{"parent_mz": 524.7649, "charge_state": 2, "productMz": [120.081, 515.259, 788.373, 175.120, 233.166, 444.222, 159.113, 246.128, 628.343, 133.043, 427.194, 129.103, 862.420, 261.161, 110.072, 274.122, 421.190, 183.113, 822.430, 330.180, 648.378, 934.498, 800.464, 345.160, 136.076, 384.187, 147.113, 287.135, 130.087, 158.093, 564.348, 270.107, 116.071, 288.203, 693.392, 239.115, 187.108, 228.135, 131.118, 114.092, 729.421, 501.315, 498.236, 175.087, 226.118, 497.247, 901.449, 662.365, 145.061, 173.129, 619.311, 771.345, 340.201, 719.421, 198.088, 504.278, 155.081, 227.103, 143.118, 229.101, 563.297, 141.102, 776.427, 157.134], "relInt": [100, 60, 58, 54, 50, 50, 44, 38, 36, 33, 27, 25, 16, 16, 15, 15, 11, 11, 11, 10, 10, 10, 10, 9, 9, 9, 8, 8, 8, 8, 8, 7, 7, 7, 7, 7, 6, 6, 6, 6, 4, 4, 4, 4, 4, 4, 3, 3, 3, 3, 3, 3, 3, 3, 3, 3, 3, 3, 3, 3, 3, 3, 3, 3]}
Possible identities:
#1 FLC(cam)IAPGDR (99%)
Elemental formula: C46H73N13O13S; Monoisotopic mass: 1047.5172 Da; Error: -1.8 ppm; Bonds covered: 6 of 8; From protein: Large ribosomal subunit protein uL24m (mrpl40, Q7RXU7); Protein positions: 113-121; Protein's organism: Neurospora crassa
What each peak is: {"Imm-F": 120.081, "Imm-C(cam)": 133.043, "PG internal": 155.081, "y1-17": 158.093, "y1": 175.120, "APG internal": 226.118, "a2": 233.166, "LC(cam)-28 internal": 246.128, "b2": 261.161, "PGD internal": 270.107, "LC(cam) internal": 274.122, "C(cam)IA internal": 345.160, "b3": 421.190, "y4-17": 427.194, "y4": 444.222, "y5-18": 497.247, "y5-17": 498.236, "y5": 515.259, "y6": 628.343, "y7-17": 771.345, "y7": 788.373, "y8": 901.449}

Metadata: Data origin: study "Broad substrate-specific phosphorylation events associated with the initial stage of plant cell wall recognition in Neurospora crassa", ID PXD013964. The sample analysed here came from Neurospora crassa. Recorded for this sample: strain: FGSC 2489; genotype: wild type; medium: Vogel's salts, pre-grown on 2% sucrose; treatment: cellobiose; dose: 0.5%; time: 2 minute. Protease used: trypsin. The experiment used Q Exactive as its mass spectrometer.